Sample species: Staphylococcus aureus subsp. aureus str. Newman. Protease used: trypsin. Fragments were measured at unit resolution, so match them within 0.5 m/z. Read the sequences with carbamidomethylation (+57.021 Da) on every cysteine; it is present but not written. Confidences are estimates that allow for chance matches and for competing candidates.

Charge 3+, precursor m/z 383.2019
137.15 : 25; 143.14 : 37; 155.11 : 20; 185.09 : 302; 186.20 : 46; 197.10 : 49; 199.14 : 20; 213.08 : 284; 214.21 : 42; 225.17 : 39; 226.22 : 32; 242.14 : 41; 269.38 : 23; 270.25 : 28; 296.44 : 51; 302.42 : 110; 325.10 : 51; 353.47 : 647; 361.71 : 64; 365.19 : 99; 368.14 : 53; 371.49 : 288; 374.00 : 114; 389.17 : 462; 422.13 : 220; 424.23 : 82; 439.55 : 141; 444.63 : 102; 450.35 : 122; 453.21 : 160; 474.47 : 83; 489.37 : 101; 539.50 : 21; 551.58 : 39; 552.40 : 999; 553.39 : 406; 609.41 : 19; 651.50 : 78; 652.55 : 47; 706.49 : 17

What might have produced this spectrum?
EIQAPMVGHR[Label:13C(6)15N(4)]
Match confidence: firm

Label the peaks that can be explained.
185.09 y1, 609.41 y5, 706.49 y6, 353.47 y6++, 389.17 y7++, 453.21 y8++, 270.25 b5++, 225.17 b2-H2O, 424.23 b4-H2O

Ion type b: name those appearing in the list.
b5.

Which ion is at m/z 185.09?
The ion y1 accounts for m/z 185.09: the last residue (R), charge 1+.

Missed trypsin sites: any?
The peptide contains none.